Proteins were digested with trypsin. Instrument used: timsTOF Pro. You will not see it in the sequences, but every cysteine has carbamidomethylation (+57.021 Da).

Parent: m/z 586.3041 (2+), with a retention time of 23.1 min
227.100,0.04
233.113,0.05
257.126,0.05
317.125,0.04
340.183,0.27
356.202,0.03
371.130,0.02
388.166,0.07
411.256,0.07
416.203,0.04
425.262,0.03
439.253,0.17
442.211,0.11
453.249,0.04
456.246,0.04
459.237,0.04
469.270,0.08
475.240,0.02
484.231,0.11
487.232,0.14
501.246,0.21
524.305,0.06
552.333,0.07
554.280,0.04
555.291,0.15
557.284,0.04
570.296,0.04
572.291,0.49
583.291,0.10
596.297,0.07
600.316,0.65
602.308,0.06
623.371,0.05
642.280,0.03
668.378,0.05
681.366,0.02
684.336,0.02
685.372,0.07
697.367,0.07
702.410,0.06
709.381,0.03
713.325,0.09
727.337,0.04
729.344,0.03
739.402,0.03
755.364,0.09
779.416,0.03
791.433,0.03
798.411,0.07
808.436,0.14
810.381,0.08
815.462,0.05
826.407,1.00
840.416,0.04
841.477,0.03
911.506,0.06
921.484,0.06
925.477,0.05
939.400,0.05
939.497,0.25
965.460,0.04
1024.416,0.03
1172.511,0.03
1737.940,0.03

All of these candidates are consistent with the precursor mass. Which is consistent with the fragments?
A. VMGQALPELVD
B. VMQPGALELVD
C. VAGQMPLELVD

Answer: A
Counting the matched b and y ions gives 9 for A, 5 for B and 7 for C.

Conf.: 0.99
Ion assignments: 233.11 y2; 475.24 y4; 572.29 y5; 685.37 y6; 487.23 b5; 600.32 b6; 697.37 b7; 826.41 b8; 939.50 b9; 554.28 y5-H2O; 583.29 b6-NH3; 921.48 b9-H2O; 459.24 a5; 798.41 a8; 911.51 a9; 227.10 int PE; 257.13 int GQA; 317.13 int MGQ; 340.18 int LPE; 388.17 int MGQA; 439.25 int PELV